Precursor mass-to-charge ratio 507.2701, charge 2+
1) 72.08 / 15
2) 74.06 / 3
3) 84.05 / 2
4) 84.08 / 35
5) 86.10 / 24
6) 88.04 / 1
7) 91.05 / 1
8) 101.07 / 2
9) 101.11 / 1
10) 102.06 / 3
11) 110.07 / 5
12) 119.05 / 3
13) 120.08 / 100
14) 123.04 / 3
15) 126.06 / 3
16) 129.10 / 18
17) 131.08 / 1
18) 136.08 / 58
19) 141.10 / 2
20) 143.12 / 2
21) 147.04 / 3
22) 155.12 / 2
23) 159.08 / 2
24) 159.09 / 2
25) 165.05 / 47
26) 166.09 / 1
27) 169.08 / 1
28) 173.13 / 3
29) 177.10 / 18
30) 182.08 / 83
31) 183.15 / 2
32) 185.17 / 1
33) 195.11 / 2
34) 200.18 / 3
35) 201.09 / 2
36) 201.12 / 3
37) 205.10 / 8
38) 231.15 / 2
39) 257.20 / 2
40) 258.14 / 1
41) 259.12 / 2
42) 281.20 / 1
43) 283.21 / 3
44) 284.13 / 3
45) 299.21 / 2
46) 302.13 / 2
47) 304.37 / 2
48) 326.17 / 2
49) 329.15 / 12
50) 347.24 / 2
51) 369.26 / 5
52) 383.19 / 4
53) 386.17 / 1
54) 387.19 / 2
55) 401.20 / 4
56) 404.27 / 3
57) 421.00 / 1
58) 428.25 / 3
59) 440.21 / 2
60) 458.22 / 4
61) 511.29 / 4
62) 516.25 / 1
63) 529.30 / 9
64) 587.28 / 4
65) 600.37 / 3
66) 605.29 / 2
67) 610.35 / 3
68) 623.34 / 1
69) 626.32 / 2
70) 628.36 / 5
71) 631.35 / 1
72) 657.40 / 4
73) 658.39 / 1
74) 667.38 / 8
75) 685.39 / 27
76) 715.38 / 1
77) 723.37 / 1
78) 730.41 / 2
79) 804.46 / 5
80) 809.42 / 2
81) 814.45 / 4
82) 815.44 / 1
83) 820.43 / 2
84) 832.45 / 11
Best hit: KVAETVGFY, firm, 99%
Modifications: none
Source protein: Large neutral amino acids transporter small subunit 3 (SLC43A1, O75387)
Order not fixed by the main ion series: K1-A3
Interpreted peaks: {"y1+": 182.08, "y2+": 329.15, "y3+": 386.17, "b3+": 299.21, "b4+": 428.25, "b5+": 529.30, "b6+": 628.36, "b7+": 685.39, "b8+": 832.45, "b3-H2O+": 281.20, "b5-H2O+": 511.29, "b6-H2O+": 610.35, "b7-H2O+": 667.38, "b8-H2O+": 814.45, "b8-NH3+": 815.44, "a1+": 101.11, "a2+": 200.18, "a6+": 600.37, "a8+": 804.46, "TV-CO internal": 173.13, "GF-CO internal": 177.10, "AE internal": 201.09, "TV internal": 201.12, "GF internal": 205.10, "TVG internal": 258.14, "AET-H2O internal": 284.13, "AET internal": 302.13, "ETVG internal": 387.19, "VAET internal": 401.20, "immonium V": 72.08, "immonium T": 74.06, "immonium E-H2O": 84.05, "immonium K-NH3": 84.08, "immonium E": 102.06, "immonium F": 120.08, "immonium Y": 136.08}

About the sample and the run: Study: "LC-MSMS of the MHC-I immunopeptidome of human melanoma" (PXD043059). Organism(s): Homo sapiens. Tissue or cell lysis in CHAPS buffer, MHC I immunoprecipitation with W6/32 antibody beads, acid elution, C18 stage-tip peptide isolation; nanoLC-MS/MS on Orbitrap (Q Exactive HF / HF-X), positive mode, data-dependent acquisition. Digestion: none; peptides measured without protease treatment.